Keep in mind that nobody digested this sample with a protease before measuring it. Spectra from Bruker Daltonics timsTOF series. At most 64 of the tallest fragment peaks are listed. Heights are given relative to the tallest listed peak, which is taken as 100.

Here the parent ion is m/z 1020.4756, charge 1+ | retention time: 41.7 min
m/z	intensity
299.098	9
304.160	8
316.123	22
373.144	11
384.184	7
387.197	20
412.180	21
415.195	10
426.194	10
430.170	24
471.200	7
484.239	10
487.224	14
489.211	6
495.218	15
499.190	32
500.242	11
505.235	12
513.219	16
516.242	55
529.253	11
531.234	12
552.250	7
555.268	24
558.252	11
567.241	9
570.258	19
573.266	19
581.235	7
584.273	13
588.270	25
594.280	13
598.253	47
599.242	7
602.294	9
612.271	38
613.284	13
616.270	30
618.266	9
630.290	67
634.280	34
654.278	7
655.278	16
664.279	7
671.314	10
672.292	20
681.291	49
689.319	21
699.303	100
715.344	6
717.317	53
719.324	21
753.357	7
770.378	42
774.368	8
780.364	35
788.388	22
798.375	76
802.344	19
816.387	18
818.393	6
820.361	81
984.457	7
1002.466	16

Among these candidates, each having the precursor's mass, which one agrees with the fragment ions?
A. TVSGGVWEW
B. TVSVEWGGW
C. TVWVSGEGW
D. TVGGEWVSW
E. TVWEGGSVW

Candidate E.

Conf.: 99%
Ion assignments: y2 (304.160); WE internal (316.123); WEG internal (373.144); b3 (387.197); VWE internal (415.195); WEGG internal (430.170); y5-H2O (487.224); y5 (505.235); b4 (516.242); b5 (573.266); a6 (602.294); b6-H2O (612.271); b6-H2O M+1 (613.284); y6-H2O (616.270); b6 (630.290); y6 (634.280); a7 (689.319); b7-H2O (699.303); b7 (717.317); a8 (788.388); b8-H2O (798.375); y7-H2O (802.344); b8 (816.387); y7 (820.361); parent-H2O (1002.466)